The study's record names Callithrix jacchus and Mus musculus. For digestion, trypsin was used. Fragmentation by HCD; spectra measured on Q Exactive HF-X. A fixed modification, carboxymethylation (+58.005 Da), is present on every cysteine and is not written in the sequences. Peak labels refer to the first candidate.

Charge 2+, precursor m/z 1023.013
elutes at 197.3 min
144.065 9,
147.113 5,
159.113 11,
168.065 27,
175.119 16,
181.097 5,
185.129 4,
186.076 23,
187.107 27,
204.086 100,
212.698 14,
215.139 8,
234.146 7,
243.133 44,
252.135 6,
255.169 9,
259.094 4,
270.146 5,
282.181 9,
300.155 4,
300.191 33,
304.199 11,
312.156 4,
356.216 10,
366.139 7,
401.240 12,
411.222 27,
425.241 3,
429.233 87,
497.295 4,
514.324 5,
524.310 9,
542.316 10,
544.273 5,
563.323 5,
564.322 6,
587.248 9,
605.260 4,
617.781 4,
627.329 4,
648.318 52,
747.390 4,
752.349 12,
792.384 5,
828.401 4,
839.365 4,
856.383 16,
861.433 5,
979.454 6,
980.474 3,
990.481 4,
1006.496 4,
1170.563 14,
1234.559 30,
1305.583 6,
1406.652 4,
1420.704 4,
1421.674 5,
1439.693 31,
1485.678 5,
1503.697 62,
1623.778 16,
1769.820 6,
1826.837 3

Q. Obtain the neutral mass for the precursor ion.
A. With 1.00728 as the proton mass, (m/z − 1.00728) × 2 = 2044.011 Da.

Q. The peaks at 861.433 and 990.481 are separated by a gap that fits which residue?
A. The residue mass of glutamate (E) is 129.043, which matches the gap of 129.048.

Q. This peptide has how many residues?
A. 19 residues in total.

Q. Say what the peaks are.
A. {"147.11": "y1", "234.15": "y2", "648.32": "y6", "747.39": "y7", "861.43": "y8", "990.48": "y9", "1234.56": "y11", "617.78": "y11^2", "1305.58": "y12", "1406.65": "y13", "1503.70": "y14", "752.35": "y14^2", "187.11": "b2", "300.19": "b3", "429.23": "b4", "542.32": "b5", "1170.56": "y11-64", "1439.69": "y14-64", "1485.68": "y14-18", "282.18": "b3-18", "411.22": "b4-18", "524.31": "b5-18", "159.11": "a2", "401.24": "a4", "514.32": "a5", "215.14": "internal IE-28", "243.13": "internal IE", "252.14": "internal PTA-18", "270.15": "internal PTA", "356.22": "internal IEI", "587.25": "internal PM[Oxidation]ENV"}

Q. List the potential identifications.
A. SVIEIPTAPM[Oxidation]ENVPSTESK
Estimated confidence: 99%
Alternative assignments: n/a

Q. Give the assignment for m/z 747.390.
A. The peak at m/z 747.390 is assigned to y7, which represents the last 7 residues (VPSTESK), charge 1+.